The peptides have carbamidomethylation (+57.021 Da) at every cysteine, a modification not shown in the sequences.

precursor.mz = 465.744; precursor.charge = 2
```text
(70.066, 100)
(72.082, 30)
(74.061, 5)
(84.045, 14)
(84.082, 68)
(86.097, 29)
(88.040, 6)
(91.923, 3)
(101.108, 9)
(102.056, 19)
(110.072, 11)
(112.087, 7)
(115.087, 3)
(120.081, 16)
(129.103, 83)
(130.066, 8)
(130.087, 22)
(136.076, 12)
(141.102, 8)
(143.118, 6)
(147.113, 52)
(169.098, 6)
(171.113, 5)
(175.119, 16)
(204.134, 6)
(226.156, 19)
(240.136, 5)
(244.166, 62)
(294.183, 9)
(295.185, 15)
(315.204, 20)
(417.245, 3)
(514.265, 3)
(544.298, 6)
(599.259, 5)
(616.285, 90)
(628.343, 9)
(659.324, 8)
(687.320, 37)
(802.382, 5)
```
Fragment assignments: 147.113: y1, 244.166: y2, 315.204: y3, 616.285: b5, 687.320: b6, 129.103: y1-H2O, 130.087: y1-NH3, 226.156: y2-H2O, 599.259: b5-NH3, 659.324: a6, 141.102: int. AP-CO, 169.098: int. AP, 70.066: immonium P, 84.082: immonium K-NH3, 88.040: immonium D, 101.108: immonium K, 112.087: immonium R-NH3
Putative peptide: RASWDAPK
Probability: 90%
Modifications: none; Formula: C41H63N13O12; Cleavages seen: 3 of 7; Protein: Putative envelope protein (env, G4V4Z0); Organism: Mus musculus

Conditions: organism=Mus musculus. Experimental condition: strain: GAN-KP gastric cancer cells; material: extracellular vesicles from conditioned medium. The proteins underwent trypsin digestion. Acquisition instrument: Q Exactive.